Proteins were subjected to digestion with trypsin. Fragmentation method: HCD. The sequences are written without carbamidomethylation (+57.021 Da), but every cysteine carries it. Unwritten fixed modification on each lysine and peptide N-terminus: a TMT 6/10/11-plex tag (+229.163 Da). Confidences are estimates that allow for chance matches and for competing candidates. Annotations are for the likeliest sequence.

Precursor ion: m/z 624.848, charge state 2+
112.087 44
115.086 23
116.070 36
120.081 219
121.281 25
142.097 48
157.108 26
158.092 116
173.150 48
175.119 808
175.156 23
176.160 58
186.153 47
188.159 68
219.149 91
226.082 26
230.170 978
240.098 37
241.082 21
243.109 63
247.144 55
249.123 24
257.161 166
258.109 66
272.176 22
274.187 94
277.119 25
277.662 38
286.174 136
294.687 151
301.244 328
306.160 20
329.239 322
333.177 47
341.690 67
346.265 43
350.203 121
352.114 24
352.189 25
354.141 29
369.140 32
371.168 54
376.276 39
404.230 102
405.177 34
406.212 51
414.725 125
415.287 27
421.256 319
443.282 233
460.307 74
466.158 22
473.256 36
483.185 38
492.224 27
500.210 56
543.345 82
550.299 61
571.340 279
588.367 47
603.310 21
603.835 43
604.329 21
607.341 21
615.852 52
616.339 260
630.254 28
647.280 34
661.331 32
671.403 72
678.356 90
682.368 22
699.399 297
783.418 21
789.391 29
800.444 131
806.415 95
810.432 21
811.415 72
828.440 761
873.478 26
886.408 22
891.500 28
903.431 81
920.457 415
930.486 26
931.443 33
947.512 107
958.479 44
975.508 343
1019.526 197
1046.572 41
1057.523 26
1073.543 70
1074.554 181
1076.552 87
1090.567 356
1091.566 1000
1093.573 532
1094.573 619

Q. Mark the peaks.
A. 112.09 (imm(R-NH3)), 120.08 (imm(F)), 157.11 (y1-H2O), 158.09 (y1-NH3), 175.12 (y1), 219.15 (internal FV-CO), 230.17 (tag ion), 240.10 (internal QE-H2O), 243.11 (internal NQ), 247.14 (internal FV), 249.12 (internal EF-CO), 257.16 (y2-NH3), 258.11 (internal QE), 274.19 (y2), 277.12 (internal EF), 301.24 (a1), 329.24 (b1), 371.17 (internal NQQ), 404.23 (y3-NH3), 405.18 (internal QEF), 415.29 (a2), 421.26 (y3), 443.28 (b2), 500.21 (internal NQQE), 543.35 (a3), 550.30 (y4), 571.34 (b3), 616.34 (p-NH3²⁺), 661.33 (y5-NH3), 671.40 (a4), 678.36 (y5), 682.37 (b4-NH3), 699.40 (b4), 789.39 (y6-NH3), 800.44 (a5), 806.42 (y6), 810.43 (b5-H2O), 811.42 (b5-NH3), 828.44 (b5), 903.43 (y7-NH3), 920.46 (y7), 947.51 (a6), 958.48 (b6-NH3), 975.51 (b6)

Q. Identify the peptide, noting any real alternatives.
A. VNQQEFVR
Probability correct: 99%

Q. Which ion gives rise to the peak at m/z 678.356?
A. m/z 678.356 is due to y5, that is, the last 5 residues (QEFVR), charge 1+.